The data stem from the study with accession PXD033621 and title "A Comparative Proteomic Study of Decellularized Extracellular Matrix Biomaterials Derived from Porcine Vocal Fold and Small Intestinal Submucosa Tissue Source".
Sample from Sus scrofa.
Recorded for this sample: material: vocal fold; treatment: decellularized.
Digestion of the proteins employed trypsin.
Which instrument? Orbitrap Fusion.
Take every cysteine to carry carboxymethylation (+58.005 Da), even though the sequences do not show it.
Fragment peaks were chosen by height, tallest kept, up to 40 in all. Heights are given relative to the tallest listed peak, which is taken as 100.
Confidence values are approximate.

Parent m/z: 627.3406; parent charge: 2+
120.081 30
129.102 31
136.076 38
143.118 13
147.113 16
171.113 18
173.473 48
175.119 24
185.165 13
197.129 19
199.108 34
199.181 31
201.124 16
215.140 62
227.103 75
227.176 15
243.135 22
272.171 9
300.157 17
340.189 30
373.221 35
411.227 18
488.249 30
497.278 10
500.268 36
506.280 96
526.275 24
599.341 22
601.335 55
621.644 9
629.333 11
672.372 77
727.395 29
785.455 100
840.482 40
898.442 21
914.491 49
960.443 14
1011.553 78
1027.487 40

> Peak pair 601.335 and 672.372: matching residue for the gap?
Delta = 71.037; match: alanine (A) (residue mass 71.037).

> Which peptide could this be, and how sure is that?
1. ELPELALDTPR, probability 99%

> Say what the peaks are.
171.113 [int. TP-28], 175.119 [y1], 199.108 [int. TP], 215.140 [a2], 227.103 [int. PE], 243.135 [b2], 272.171 [y2], 300.157 [int. ALD], 340.189 [b3], 373.221 [y3], 411.227 [int. PELA], 488.249 [y4], 497.278 [y9-18^2+], 506.280 [y9^2+], 601.335 [y5], 672.372 [y6], 785.455 [y7], 914.491 [y8], 1011.553 [y9]

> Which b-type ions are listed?
b2 and b3.

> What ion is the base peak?
That's y7 at m/z 785.455, in other words the last 7 residues (LALDTPR), charge 1+.